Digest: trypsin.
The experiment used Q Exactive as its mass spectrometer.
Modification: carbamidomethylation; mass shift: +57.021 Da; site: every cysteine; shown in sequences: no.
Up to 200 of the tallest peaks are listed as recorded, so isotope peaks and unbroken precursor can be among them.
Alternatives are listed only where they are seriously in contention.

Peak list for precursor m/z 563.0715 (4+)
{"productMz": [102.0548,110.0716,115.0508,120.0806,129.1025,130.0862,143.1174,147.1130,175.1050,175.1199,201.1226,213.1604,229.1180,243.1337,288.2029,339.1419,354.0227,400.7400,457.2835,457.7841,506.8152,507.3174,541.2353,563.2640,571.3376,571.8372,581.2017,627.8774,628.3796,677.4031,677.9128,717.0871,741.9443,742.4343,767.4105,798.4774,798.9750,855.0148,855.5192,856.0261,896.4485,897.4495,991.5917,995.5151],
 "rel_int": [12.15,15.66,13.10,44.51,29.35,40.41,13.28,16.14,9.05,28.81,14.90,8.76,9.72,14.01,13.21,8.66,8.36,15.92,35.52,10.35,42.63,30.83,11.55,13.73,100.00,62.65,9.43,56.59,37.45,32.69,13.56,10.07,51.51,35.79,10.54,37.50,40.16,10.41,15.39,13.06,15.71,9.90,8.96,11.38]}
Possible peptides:
- TTSNHLIEVIEVLGIEAVRR [99%]
Modified residues: none
Chemical formula: C98H169N29O31
Mass error: +1.3 ppm
Neutral mass: 2248.257 Da
Peak annotations: 175.1199 is y1, 400.7400 is y7 2+, 457.2835 is y8 2+, 506.8152 is y9 2+, 571.3376 is y10 2+, 627.8774 is y11 2+, 677.4031 is y12 2+, 741.9443 is y13 2+, 798.4774 is y14 2+, 855.0148 is y15 2+, 541.2353 is b5, 767.4105 is b7, 896.4485 is b8, 995.5151 is b9, 175.1050 is a2, 201.1226 is int(EV-CO), 213.1604 is int(VI), 229.1180 is int(EV), 243.1337 is int(IE), 339.1419 is int(SNH), 102.0548 is imm E, 110.0716 is imm H, 457.7841 is y8 2+ isotope, 507.3174 is y9 2+ isotope, 571.8372 is y10 2+ isotope, 628.3796 is y11 2+ isotope, 798.9750 is y14 2+ isotope, 855.5192 is y15 2+ isotope, 856.0261 is y15 2+ 2nd isotope, 897.4495 is b8 isotope